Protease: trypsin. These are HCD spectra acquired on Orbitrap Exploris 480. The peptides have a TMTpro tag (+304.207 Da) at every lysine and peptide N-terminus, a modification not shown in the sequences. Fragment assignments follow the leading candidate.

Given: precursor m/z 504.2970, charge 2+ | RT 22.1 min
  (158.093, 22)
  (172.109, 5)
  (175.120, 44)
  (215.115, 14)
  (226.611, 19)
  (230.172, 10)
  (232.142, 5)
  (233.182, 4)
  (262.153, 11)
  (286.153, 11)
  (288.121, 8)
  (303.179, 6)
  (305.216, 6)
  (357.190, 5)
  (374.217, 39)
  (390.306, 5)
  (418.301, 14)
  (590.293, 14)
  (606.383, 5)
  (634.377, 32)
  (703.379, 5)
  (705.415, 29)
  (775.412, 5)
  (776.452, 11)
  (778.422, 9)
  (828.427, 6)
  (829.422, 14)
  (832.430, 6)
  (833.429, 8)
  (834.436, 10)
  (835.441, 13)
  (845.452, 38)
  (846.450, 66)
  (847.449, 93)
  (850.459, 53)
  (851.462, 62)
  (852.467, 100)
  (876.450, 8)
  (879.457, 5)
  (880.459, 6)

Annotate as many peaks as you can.
- 175.120: y1
- 232.142: y2
- 303.179: y3
- 374.217: y4
- 590.293: y6
- 418.301: b1
- 634.377: b3
- 705.415: b4
- 776.452: b5
- 158.093: y1-NH3
- 215.115: y2-NH3
- 286.153: y3-NH3
- 357.190: y4-NH3
- 390.306: a1
- 606.383: a3
- 288.121: internal SEA
- 305.216: intact tag

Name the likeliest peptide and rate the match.
LSEAAGR, probability 98%

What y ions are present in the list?
y1, y2, y3, y4 and y6.

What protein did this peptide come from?
Peroxisomal biogenesis factor 19 (Pex19, Q8VCI5), residues 108 to 114.

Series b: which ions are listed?
b1, b3, b4 and b5.